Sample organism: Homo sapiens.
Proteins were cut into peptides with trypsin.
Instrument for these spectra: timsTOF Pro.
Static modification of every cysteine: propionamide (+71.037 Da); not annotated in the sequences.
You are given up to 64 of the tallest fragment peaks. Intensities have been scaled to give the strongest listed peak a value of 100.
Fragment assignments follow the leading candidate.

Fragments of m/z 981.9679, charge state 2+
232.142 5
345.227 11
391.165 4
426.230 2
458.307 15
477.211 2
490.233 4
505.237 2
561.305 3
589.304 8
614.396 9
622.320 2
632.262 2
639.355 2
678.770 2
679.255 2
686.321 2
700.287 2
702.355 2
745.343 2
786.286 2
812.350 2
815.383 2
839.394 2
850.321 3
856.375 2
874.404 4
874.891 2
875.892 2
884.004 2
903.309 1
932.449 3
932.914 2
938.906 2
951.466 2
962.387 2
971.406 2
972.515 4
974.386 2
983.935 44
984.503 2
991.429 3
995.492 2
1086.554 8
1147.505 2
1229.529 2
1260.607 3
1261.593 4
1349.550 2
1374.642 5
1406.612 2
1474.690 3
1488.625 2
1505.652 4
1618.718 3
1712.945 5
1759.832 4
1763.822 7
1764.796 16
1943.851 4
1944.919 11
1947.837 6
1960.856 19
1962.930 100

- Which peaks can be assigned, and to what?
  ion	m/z
y(2) +GR	232.142
y(3) +L	345.227
y(4) +L	458.307
y(6) +GV	614.396
y(9) +DDQ	972.515
y(10) +N	1086.554
y(11) +C	1260.607
y(12) +N	1374.642
y(15) 2+ +GM[Oxidation]V	839.394
y(16) +S	1764.796
y(17) 2+ +V	932.449
b(5)	490.233
b(6) +V	589.304
b(9) +NCN	991.429
b(12) +DDQ	1349.550
b(14) +GV	1505.652
b(15) +L	1618.718
y(16)-NH3 2+	874.404
b(7)-NH3	686.321
b(14)-NH3	1488.625
a(6)	561.305
precursor	1962.930
internal-VSGM[Oxidation]	391.165

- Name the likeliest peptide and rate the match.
  #1 VVSGM[Oxidation]VNCNDDQGVLLGR (prob. 99%)

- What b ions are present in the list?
  b5, b6, b9, b12, b14 and b15.

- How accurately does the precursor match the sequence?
  Against the calculated m/z of 981.9722, the error is -4.4 ppm.

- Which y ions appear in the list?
  y2, y3, y4, y6, y9, y10, y11, y12, y15, y16 and y17.

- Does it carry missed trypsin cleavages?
  No site was missed.